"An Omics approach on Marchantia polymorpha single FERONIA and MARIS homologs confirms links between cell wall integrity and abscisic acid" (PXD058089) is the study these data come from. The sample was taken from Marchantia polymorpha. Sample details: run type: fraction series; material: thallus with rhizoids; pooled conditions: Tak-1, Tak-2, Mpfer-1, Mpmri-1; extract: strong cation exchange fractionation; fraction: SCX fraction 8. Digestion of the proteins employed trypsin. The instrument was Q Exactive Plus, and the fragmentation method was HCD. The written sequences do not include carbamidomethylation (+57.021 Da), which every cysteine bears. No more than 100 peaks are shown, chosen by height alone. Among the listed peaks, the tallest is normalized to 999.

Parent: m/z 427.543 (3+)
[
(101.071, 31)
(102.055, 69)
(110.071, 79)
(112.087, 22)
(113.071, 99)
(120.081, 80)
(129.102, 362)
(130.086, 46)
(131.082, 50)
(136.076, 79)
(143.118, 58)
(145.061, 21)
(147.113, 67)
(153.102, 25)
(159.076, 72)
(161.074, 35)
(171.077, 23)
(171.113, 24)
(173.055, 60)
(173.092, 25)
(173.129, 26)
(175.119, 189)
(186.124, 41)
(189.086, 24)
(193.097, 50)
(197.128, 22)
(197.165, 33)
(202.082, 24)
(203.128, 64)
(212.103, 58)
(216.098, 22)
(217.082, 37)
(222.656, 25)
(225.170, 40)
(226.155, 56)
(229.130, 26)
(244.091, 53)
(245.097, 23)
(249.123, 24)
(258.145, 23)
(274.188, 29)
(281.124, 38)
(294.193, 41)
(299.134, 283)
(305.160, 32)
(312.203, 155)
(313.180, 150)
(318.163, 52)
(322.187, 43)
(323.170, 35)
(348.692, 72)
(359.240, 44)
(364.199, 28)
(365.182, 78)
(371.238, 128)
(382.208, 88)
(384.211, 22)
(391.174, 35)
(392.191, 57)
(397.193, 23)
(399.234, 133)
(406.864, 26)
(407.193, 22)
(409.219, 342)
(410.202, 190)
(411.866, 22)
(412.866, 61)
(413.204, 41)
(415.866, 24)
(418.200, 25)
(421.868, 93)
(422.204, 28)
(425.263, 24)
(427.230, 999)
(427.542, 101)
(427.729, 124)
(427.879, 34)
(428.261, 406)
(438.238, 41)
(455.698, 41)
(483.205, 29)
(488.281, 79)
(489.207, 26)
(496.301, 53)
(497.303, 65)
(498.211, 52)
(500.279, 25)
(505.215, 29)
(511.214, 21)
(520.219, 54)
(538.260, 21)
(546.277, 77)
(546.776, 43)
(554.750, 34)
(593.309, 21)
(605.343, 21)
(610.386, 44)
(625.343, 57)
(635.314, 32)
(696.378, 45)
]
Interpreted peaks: 102.06 imm E, 112.09 imm R-NH3, 175.12 y1, 186.12 y3²⁺, 274.19 y2, 371.24 y3, 391.17 b7²⁺, 421.87 prec-NH3³⁺, 422.20 prec-NH3³⁺ isotope, 427.54 prec³⁺, 427.88 prec³⁺ isotope, 455.70 b8²⁺, 500.28 y4, 511.21 y9-H2O²⁺, 520.22 y9²⁺
Top candidate: KLPSSTEEPVR and a calcium ion in place of two protons (+37.947 Da), position not fixed by the fragments
Certainty: toss-up
Other candidates: none in contention
Precursor neutral mass: 1279.607 Da